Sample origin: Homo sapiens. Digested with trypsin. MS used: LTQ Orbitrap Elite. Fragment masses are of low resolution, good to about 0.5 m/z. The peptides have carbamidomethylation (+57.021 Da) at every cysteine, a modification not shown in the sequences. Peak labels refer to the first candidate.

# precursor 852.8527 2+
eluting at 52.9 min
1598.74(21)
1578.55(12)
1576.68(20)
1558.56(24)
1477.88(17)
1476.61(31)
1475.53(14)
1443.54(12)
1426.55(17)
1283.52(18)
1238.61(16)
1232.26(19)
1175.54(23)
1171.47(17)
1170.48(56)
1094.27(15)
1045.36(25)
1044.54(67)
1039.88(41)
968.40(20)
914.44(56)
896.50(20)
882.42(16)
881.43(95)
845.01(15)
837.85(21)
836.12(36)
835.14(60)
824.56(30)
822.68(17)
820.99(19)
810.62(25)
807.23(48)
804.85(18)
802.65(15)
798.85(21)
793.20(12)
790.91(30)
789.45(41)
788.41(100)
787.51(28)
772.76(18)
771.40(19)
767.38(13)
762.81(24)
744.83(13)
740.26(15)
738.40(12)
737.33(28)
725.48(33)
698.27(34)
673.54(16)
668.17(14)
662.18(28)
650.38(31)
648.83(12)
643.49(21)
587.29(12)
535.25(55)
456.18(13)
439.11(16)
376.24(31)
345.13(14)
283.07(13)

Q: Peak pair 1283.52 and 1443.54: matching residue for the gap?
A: The match is cysteine (C) with carbamidomethylation: gap 160.02, residue mass 160.03.

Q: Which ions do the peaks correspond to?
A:
535.25 → y4
650.38 → y5 +D
810.62 → y6 +C
881.43 → y7 +A
1044.54 → y8 +Y
1175.54 → y9 +M
1475.53 → y12 +ENG
1576.68 → y13 +T
824.56 → b7
1170.48 → b10 +ACD
1283.52 → b11 +L
1443.54 → b12 +C
1558.56 → b13 +D
456.18 → b4-NH3
643.49 → b6-H2O
1426.55 → b12-NH3
882.42 → y7 iso1
1045.36 → y8 iso1
1171.47 → b10 iso1

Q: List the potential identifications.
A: KTENGMYACDLCDK [near certain, 99%]

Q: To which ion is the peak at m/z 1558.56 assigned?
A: Peak at m/z 1558.56, assigned b13: the first 13 residues (KTENGMYACDLCD), charge 1+.

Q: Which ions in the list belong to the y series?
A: y4, y5, y6, y7, y8, y9, y12 and y13.

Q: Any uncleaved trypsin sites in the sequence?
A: Cleavage did not occur after K1; the total is 1.